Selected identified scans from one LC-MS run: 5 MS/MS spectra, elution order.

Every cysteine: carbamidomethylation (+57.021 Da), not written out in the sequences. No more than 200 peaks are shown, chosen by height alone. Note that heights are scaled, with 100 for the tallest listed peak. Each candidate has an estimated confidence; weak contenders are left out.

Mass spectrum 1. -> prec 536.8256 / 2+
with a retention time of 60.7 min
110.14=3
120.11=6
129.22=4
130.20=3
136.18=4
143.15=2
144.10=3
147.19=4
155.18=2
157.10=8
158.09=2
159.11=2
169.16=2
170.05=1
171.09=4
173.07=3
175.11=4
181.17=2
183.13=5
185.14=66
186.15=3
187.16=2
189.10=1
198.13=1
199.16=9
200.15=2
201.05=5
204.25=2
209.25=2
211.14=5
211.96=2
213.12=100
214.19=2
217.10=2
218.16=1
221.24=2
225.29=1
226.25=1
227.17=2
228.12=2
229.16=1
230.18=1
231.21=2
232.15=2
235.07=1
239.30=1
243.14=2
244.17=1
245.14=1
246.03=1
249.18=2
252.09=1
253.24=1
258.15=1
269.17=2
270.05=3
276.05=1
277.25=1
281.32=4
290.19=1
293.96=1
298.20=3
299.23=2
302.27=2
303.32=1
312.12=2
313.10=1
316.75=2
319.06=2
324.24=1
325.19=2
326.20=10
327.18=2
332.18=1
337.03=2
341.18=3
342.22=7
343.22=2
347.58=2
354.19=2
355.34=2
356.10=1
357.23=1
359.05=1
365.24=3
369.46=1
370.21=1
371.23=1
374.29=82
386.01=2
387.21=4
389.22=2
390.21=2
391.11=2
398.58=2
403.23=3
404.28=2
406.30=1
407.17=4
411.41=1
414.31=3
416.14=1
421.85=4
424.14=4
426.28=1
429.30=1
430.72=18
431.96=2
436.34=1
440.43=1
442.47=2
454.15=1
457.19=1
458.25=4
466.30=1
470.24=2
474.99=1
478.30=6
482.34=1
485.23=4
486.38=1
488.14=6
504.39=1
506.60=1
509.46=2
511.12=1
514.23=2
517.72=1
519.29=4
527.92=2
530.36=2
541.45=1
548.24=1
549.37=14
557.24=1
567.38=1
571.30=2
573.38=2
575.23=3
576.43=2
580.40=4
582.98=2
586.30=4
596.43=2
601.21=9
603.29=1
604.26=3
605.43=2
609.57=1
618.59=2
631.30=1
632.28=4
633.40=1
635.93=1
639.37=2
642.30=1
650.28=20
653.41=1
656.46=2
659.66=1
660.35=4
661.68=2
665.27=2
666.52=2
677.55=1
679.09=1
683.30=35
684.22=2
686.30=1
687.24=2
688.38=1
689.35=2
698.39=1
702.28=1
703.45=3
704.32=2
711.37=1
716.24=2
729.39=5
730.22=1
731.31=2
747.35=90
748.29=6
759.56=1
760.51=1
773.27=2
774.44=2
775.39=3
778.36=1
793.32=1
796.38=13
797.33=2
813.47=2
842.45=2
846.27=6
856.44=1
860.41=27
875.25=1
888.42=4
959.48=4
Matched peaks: y1 (147.19), a2 (185.14), b2 (213.12), a3 (298.20), b3 (326.20), y7²⁺ (374.29), y3-H2O (389.22), y3 (407.17), y8²⁺ (430.72), y4 (478.30), y5 (549.37), y6-H2O (632.28), y6-H2O isotope (633.40), y6 (650.28), y7-H2O (729.39), y7-H2O isotope (730.22), y7 (747.35), y7 isotope (748.29), b8-NH3 (796.38), b8-NH3 isotope (797.33), y8 (860.41), y9 (959.48)
Best hit: LVLPTAAM(ox)IK - 0.99
Theoretical neutral mass: 1071.6362 Da
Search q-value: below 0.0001
Protein match: Uncharacterized protein (SPN3US_0032, G5DEC5)
Location: 42-51
Organism: Salmonella phage

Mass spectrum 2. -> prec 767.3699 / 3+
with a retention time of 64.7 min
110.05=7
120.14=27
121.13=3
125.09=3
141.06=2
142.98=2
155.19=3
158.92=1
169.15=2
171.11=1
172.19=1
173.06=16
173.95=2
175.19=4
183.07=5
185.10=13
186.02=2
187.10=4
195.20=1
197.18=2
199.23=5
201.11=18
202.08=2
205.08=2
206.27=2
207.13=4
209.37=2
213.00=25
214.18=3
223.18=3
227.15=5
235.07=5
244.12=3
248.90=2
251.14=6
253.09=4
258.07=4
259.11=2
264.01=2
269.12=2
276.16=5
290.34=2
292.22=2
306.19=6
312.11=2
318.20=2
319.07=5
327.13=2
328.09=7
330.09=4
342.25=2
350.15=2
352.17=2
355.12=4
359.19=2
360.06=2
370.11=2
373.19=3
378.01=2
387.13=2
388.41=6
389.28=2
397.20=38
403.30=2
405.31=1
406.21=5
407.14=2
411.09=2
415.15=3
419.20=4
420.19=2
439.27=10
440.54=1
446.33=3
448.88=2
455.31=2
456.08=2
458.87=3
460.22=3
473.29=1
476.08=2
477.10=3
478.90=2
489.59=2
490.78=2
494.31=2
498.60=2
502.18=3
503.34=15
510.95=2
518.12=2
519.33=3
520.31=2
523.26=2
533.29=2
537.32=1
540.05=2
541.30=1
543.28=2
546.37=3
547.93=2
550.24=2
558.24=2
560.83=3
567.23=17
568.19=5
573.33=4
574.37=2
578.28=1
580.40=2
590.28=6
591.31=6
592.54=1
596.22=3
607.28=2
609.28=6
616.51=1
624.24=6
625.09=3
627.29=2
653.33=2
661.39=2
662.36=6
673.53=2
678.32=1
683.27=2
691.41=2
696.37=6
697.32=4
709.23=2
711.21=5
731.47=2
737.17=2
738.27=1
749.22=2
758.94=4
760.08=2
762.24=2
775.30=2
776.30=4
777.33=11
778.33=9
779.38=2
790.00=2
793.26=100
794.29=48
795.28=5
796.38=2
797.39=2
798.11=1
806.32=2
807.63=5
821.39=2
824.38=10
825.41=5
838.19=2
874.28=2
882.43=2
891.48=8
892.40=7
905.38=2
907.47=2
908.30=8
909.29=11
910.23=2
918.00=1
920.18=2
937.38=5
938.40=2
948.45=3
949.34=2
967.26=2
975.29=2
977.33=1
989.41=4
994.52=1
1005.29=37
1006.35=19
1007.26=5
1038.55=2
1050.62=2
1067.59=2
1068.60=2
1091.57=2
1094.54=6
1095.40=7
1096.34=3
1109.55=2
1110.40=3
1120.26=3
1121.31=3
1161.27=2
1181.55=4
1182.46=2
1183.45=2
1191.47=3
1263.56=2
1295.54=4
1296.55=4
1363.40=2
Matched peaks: immonium H (110.05), immonium F (120.14), a2 (173.06), b2 (201.11), y2 (276.16), y6²⁺ (397.20), y3 (439.27), y8²⁺ (503.34), b5 (519.33), y4 (567.23), y4 isotope (568.19), y5 (696.37), y6 (793.26), y6 isotope (794.29), b8 (824.38), b8 isotope (825.41), y7 (908.30), b9 (937.38), b9 isotope (938.40), y8 (1005.29), y8 isotope (1006.35), y10 (1191.47), b13 (1295.54), b13 isotope (1296.55)
Best hit: LSFGNPAHITAADPDPEQYTR - 0.98
Theoretical neutral mass: 2299.0869 Da
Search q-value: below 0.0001
Protein match: Virion structural protein (SPN3US_0237, G5DEY0)
Location: 33-53
Organism: Salmonella phage

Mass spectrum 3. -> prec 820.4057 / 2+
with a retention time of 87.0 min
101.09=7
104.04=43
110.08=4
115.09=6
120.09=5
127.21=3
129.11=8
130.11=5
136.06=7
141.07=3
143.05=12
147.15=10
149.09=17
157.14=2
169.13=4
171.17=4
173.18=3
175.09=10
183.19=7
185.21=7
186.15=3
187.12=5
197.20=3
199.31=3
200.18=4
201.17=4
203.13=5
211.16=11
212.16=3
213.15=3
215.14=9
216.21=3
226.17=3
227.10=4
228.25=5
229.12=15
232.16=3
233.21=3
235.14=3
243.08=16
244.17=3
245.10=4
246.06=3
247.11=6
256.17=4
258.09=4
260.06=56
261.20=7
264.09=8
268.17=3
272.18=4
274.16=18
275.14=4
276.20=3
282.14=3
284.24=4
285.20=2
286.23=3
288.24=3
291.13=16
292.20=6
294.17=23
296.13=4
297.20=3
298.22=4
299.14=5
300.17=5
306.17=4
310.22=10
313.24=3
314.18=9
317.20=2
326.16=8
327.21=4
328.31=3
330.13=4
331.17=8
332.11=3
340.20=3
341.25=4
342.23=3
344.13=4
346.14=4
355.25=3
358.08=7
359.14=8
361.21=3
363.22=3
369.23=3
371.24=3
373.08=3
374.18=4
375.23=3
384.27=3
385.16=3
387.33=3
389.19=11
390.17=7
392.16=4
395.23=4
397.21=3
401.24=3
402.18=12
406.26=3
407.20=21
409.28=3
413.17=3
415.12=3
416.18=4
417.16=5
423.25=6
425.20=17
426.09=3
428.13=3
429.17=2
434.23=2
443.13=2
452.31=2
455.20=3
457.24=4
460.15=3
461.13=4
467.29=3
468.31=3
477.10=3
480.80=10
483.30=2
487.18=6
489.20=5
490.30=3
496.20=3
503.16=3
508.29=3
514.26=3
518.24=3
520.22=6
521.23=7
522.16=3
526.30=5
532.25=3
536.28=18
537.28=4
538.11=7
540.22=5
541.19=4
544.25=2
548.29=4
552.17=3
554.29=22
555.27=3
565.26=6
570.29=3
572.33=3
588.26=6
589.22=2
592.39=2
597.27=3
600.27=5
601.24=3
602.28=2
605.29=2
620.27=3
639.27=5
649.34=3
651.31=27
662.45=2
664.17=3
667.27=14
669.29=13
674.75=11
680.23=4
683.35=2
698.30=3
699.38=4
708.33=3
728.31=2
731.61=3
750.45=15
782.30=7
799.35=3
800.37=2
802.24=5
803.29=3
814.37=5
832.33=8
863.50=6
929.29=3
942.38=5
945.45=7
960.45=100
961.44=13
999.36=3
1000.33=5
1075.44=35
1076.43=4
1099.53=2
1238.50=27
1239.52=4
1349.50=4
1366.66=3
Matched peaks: immonium M (104.04), a2 (115.09), immonium F (120.09), y1-H2O (129.11), immonium Y (136.06), b2 (143.05), y1 (147.15), b3-H2O (256.17), b3 (274.16), y2 (294.17), a4 (374.18), b4-NH3 (385.16), y3-H2O (389.19), b4 (402.18), y3 (407.20), y8²⁺ (480.80), y4-H2O (518.24), y4 (536.28), b5-NH3 (548.29), b5 (565.26), y5 (651.31), b6 (680.23), y6 (750.45), y7 (863.50), y8 (960.45), y8 isotope (961.44), y9 (1075.44), y9 isotope (1076.43), y10 (1238.50), y10 isotope (1239.52), y11 (1366.66)
Best hit: AAMQYDPLVDEIFK - 0.99
Theoretical neutral mass: 1638.7963 Da
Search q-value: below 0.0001
Protein match: Putative DNA-directed RNA polymerase beta subunit 1 (SPN3US_0023, G5DEB6)
Location: 387-400
Organism: Salmonella phage

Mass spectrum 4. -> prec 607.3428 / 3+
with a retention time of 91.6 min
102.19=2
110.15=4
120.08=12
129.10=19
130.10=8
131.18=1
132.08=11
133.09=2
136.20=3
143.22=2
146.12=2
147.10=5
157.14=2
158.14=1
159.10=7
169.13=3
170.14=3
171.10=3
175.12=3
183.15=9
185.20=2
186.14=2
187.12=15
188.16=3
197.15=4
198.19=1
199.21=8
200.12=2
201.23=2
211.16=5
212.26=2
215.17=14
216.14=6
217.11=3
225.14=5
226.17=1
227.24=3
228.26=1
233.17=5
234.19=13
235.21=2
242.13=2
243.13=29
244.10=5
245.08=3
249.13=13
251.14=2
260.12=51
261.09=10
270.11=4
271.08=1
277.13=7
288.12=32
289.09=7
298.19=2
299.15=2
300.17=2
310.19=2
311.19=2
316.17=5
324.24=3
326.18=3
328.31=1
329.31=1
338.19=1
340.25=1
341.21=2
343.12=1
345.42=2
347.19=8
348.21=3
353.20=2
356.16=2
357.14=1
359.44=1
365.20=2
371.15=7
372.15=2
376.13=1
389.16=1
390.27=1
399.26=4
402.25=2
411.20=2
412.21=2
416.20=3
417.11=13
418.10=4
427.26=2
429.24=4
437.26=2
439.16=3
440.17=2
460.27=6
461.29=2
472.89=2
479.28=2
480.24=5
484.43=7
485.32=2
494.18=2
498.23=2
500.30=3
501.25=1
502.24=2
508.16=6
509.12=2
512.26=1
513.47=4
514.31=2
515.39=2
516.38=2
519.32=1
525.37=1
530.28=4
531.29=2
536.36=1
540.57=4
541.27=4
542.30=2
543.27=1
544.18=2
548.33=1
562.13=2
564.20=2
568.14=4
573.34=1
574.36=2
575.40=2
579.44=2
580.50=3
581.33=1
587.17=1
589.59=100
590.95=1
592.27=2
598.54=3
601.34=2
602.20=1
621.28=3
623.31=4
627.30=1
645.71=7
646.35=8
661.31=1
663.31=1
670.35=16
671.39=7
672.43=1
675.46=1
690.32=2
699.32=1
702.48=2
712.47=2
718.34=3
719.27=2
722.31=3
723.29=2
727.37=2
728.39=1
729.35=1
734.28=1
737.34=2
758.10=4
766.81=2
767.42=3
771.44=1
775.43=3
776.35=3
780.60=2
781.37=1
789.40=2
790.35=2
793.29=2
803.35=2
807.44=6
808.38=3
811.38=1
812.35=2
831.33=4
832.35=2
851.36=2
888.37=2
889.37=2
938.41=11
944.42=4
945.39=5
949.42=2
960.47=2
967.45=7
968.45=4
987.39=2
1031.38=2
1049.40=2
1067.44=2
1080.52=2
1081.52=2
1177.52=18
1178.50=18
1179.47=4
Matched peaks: y1-H2O (129.10), y1 (147.10), immonium W (159.10), y2 (234.19), a2 (260.12), b2 (288.12), y3 (347.19), b3 (417.11), b3 isotope (418.10), y4 (460.27), y4 isotope (461.29), b4 (530.28), b4 isotope (531.29), y10²⁺ (589.59), y6 (670.35), y6 isotope (671.39), b6-H2O (722.31), y7 (807.44), y7 isotope (808.38), y8 (967.45), y8 isotope (968.45), y9 (1080.52), y9 isotope (1081.52), y10 (1177.52)
Best hit: TWELIPLCHPLLLSK - 0.99
Theoretical neutral mass: 1819.0066 Da
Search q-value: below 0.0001

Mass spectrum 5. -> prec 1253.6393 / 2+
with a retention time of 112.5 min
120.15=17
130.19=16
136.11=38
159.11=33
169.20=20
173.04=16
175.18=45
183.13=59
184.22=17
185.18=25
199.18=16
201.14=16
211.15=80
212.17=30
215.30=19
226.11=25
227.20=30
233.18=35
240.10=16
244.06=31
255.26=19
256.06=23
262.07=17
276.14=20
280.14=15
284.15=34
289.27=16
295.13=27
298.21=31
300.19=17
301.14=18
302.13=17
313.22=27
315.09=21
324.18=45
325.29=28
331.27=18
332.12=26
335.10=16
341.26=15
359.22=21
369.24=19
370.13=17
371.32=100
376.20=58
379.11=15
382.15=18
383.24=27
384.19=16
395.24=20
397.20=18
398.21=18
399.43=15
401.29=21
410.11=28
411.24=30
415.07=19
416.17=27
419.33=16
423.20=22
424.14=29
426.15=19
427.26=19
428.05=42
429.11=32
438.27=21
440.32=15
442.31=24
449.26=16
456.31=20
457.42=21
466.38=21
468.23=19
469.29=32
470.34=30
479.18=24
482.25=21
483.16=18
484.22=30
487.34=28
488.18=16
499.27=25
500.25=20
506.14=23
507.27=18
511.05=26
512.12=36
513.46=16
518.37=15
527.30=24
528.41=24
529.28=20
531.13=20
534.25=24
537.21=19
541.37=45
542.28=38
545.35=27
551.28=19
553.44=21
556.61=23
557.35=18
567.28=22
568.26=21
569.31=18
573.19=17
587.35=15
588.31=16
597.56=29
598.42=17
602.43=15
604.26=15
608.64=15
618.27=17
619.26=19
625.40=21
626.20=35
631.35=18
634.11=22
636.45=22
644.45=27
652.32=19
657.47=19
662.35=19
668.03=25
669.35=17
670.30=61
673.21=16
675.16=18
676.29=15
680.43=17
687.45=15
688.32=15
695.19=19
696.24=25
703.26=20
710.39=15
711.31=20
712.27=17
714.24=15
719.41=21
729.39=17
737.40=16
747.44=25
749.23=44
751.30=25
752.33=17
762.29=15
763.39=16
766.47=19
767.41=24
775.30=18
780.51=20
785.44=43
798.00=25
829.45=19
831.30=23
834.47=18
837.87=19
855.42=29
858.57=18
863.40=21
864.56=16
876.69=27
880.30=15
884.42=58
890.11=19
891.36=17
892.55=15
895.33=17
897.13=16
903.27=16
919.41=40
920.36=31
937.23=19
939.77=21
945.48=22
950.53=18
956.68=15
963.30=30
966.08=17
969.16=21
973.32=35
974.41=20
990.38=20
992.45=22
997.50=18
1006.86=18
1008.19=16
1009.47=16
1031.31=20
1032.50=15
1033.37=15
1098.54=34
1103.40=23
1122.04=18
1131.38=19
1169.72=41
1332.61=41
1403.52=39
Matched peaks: immonium F (120.15), immonium Y (136.11), immonium W (159.11), y1 (175.18), a2 (233.18), y3 (371.32), b3 (376.20), y4 (484.22), a4 (534.25), y5 (541.37), b5 (619.26), y6 (670.30), a7 (719.41), b7-H2O (729.39), b7 (747.44), y7 (785.44), y8 (884.42), y19²⁺ or b9-NH3 (973.32), b9 (990.38), y9 (997.50), y10 (1098.54), b10 (1103.40), y11 (1169.72), y12 (1332.61), y13 (1403.52)
Best hit: LFDWGGAENLAYATLVDEGIPVR - 0.99
Theoretical neutral mass: 2505.2540 Da
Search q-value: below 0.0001

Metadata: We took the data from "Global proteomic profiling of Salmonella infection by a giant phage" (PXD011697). Source species: Salmonella phage SPN3US. Conditions of this sample: material: cells; medium: M9CA medium with glucose. Protein cleavage by trypsin. Spectra were acquired on Orbitrap Fusion Lumos. MS2 resolution: low (0.5 m/z tolerance).